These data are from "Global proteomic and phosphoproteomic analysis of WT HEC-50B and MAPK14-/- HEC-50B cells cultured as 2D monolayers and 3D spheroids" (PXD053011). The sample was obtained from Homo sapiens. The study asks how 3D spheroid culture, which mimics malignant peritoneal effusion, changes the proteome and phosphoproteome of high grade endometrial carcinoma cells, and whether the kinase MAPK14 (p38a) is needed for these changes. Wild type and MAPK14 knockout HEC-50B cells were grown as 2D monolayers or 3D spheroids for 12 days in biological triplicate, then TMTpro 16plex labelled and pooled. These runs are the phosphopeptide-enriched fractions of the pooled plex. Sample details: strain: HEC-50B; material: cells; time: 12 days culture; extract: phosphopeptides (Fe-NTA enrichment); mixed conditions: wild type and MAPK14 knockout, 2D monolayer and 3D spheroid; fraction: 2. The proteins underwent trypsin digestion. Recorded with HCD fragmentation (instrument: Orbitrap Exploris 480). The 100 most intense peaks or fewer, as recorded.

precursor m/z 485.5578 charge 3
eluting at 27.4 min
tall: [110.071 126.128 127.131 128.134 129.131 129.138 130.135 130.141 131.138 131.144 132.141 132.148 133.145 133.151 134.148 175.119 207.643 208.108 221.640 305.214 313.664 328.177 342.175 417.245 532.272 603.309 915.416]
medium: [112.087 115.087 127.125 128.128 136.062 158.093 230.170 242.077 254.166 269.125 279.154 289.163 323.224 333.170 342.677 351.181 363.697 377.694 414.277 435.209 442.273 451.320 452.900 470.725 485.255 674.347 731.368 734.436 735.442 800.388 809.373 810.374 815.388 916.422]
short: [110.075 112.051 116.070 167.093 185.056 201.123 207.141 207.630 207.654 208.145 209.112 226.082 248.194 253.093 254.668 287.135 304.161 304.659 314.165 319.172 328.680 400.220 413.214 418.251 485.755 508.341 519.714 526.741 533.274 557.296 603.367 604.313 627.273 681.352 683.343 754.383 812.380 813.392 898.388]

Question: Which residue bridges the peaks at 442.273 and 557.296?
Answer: The spacing comes out at 115.023. That corresponds to aspartate (D), residue mass 115.027.

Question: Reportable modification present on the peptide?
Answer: Yes, as follows: a TMTpro tag on the N-terminus and phosphorylation on S3.

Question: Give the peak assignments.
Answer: 175.119 y1, 304.161 y2, 417.245 y3, 532.272 y4, 603.309 y5, 674.347 y6, 731.368 y7, 442.273 b1, 221.640 b1²⁺, 557.296 b2, 279.154 b2²⁺, 519.714 b7²⁺, 158.093 y1-NH3, 287.135 y2-NH3, 400.220 y3-NH3, 800.388 y8-H3PO4, 915.416 y9-H3PO4, 313.664 b3-H3PO4²⁺, 683.343 b4-H3PO4, 342.175 b4-H3PO4²⁺, 754.383 b5-H3PO4, 377.694 b5-H3PO4²⁺, 413.214 b6-H3PO4²⁺, 470.725 b7-H3PO4²⁺, 414.277 a1, 452.900 precursor-H3PO4³⁺, 110.071 imm(H), 112.087 imm(R-NH3), 305.214 intact tag, 126.128 reporter, 127.125 reporter, 127.131 reporter, 128.128 reporter, 128.134 reporter, 129.131 reporter, 129.138 reporter, 130.135 reporter, 130.141 reporter, 131.138 reporter, 131.144 reporter, 132.141 reporter, 132.148 reporter, 133.145 reporter, 133.151 reporter, 134.148 reporter, 314.165 b3-H3PO4²⁺ M+1, 342.677 b4-H3PO4²⁺ M+1, 418.251 y3 M+1, 533.274 y4 M+1, 604.313 y5 M+1, 916.422 y9-H3PO4 M+1

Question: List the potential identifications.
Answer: [TMTpro]-HDS[Phospho]GAADLER [firm, 99%]